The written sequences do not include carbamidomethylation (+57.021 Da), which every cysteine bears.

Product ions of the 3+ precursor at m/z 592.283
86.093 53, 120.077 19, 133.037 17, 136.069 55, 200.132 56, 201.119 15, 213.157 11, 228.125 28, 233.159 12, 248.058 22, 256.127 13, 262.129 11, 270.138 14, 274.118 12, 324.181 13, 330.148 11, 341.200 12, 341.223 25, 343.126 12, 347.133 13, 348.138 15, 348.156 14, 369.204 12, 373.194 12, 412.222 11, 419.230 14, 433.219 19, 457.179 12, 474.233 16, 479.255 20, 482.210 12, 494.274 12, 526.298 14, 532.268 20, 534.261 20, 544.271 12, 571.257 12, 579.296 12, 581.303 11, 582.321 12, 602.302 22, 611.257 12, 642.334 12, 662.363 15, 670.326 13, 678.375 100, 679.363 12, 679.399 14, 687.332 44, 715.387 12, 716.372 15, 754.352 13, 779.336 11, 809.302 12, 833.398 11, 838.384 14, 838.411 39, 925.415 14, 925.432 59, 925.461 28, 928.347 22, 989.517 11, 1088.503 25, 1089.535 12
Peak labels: 678.375 (y(6)) | 838.411 (y(7) +C) | 925.432 (y(8) +S) | 1088.503 (y(9) +Y) | 341.223 (b(3) +NLL) | 571.257 (b(5)-NH3) | 670.326 (b(6)-NH3) | 833.398 (b(7)-NH3) | 348.156 (int PSY) | 474.233 (int LLSC)
Best match: NLLSCVYSCPSYIAK
Reliability: strong
Could also be: nothing close
Share of listed intensity explained: 25%
Protein match: HEAT repeat-containing protein 1 (HEATR1, Q9H583)
Organism: Homo sapiens

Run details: The sample was sourced from Homo sapiens. The proteins had been digested by trypsin. Spectra were acquired on TripleTOF 5600.